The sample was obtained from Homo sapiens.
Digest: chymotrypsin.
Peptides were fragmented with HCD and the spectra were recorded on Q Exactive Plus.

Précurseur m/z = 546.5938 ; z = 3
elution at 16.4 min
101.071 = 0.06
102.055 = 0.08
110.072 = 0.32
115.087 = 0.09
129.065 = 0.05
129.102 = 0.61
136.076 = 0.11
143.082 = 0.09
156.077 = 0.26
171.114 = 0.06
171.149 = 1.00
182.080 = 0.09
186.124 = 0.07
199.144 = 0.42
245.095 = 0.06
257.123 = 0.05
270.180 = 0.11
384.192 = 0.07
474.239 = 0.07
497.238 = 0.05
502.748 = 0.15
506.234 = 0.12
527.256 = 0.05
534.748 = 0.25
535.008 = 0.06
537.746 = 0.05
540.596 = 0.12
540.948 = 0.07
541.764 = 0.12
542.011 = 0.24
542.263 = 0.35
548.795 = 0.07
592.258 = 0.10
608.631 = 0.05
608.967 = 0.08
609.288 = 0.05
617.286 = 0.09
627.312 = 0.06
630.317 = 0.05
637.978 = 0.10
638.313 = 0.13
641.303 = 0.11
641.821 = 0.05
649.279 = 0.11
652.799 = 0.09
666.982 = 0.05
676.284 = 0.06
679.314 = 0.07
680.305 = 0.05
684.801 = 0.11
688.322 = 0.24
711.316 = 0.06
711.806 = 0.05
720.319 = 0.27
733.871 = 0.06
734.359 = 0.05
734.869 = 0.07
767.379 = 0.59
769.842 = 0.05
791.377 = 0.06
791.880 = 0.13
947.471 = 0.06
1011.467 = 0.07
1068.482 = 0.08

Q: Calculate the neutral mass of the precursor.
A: The value is 1636.760 Da, the product of (m/z − 1.00728) and 3.

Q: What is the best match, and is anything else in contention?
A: VVAANDGPM(+15.99)PQTREH
Probability correct: 0.99

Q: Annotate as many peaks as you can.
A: a2 = 171.149, y6 = 767.379, b2 = 199.144, y4 = 542.263, Imm-H = 110.072, y13++ = 720.319, y1 = 156.077, y9++ = 534.748, y13-CH4SO++ = 688.322, y9-CH4SO++ = 502.748, y8++ = 506.234, precursor-H2O+++ = 540.596, b3 = 270.180, y12++ = 684.801, y11++ = 649.279, y10++ = 592.258, y12-CH4SO++ = 652.799, int(AA-CO) = 115.087, int(AA) = 143.082, y11-CH4SO++ = 617.286, Imm-E = 102.055, y9 = 1068.482, y8 = 1011.467, y6++ = 384.192, y8-CH4SO++ = 474.239, int(VA) = 171.114, int(PM(+15.99)) = 245.095, Imm-Q = 101.071, y8-CH4SO = 947.471, b7 = 627.312, y12-NH3++ = 676.284, y13-H2O++ = 711.316, y8-H2O++ = 497.238, y13-NH3++ = 711.806, b7-H2O = 609.288, y14++ = 769.842, int(AAN) = 257.123

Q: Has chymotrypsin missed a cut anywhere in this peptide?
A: Missed sites: 0.

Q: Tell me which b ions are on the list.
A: b2, b3 and b7.

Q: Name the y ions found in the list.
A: y1, y4, y6, y8, y9, y10, y11, y12, y13 and y14.

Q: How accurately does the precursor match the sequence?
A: We calculate m/z 546.5949, so the error is -1.9 ppm.